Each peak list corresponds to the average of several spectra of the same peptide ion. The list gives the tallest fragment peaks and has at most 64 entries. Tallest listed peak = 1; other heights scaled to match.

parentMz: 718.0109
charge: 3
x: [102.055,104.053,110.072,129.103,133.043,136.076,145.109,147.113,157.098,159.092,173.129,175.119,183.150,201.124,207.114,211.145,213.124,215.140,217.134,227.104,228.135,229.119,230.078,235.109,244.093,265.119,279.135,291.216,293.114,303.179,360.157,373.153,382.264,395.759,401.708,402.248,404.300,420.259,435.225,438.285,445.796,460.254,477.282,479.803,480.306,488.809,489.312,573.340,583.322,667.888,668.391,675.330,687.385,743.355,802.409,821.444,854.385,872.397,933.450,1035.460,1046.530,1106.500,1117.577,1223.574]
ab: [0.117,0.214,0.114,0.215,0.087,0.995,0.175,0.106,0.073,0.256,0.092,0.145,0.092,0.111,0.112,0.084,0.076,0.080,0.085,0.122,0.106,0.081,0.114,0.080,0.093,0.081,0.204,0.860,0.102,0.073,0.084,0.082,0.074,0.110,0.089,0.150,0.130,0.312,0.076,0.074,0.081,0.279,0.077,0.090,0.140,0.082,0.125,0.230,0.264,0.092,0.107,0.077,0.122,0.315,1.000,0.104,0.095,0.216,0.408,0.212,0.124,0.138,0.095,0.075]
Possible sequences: {"(+144.10)-DSLLNDMLAYEC(+57.02)YEK(+144.10)": 0.99}
Molecular formula: C88[13C]6H146N20[15N]2O31S2
Calculated monoisotopic mass: 2151.0108 Da
Share of listed intensity explained: 67%
Backbone bonds with an ion: 12 of 14
Peak annotations: 102.055 E immonium, 104.053 M immonium, 133.043 C(cam) immonium, 136.076 Y immonium, 145.109 intact tag, 173.129 SL-CO internal, 201.124 SL internal, 207.114 AY-CO internal, 228.135 LN internal, 230.078 ND internal, 235.109 AY internal, 265.119 YE-CO internal, 291.216 y1, 293.114 YE internal, 360.157 DML internal, 402.248 y2-H2O, 420.259 y2, 460.254 b3, 573.340 b4, 583.322 y3, 687.385 b5, 743.355 y4, 802.409 b6, 854.385 y5-H2O, 872.397 y5, 933.450 b7, 1035.460 y6, 1046.530 b8, 1106.500 y7, 1117.577 b9

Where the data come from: Sample from Plasmodium falciparum. The experiment used HCD for fragmentation.